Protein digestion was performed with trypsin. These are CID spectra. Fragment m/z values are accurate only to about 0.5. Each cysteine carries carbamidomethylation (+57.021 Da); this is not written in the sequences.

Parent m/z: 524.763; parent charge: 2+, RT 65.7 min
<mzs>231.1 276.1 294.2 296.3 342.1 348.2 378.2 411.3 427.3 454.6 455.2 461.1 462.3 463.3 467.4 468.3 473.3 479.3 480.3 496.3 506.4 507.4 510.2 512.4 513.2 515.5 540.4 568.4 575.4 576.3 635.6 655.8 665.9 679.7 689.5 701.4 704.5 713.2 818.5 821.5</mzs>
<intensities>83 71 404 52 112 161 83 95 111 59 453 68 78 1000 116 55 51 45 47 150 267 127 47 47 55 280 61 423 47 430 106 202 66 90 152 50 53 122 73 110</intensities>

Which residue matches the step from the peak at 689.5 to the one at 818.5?
Between the peaks lies a gap of 129.0, matching glutamate (E), for which the residue mass is 129.0.

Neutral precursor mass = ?
The expression (m/z − 1.00728) × 2 evaluates to 1047.511 Da.

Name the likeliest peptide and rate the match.
ETELIDYR[+10.0083]
How sure: 0.99

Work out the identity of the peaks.
231.1 b2
342.1 b3-H2O
348.2 y2
455.2 b4-H2O
463.3 y3
473.3 b4
568.4 b5-H2O
576.3 y4
689.5 y5
701.4 b6
818.5 y6